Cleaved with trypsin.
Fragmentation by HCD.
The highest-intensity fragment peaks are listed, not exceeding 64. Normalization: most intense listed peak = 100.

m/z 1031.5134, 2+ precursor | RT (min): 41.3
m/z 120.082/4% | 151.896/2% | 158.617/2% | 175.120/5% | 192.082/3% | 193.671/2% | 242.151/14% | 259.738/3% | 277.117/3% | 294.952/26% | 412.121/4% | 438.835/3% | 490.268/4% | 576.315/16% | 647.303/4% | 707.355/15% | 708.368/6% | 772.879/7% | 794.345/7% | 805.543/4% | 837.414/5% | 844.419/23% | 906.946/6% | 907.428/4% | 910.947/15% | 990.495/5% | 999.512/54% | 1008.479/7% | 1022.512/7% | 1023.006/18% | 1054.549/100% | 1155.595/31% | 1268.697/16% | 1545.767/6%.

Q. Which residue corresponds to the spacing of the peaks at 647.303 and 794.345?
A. The peaks are 147.042 apart, matching methionine (M) with oxidation with residue mass 147.035.

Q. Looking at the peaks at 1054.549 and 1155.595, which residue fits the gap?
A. Peak-to-peak difference 101.046; matches threonine (T), residue mass 101.048.

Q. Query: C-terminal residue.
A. Arginine, R.

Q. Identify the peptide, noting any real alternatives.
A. GAIFEEM[Oxidation]LTPLHMSQSVR [99%]

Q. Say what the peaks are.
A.
immonium F	120.082
y1	175.120
b3	242.151
y5	576.315
b6	647.303
y6	707.355
y12++	708.368
y13++	772.879
b7	794.345
y14++	837.414
y7	844.419
b8	907.428
y15++	910.947
prec-CH4SO++	999.512
b9	1008.479
prec-H2O++	1022.512
prec-NH3++	1023.006
y9	1054.549
y10	1155.595
y11	1268.697

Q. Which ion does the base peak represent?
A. The signal at m/z 1054.549 corresponds to y9, namely the last 9 residues (PLHMSQSVR), charge 1+.

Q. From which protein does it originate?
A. BTB/POZ domain-containing protein KCTD9 (KCTD9, Q7L273), residues 372 to 389.

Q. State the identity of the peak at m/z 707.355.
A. The identity of the m/z 707.355 peak is y6: the last 6 residues (MSQSVR), charge 1+.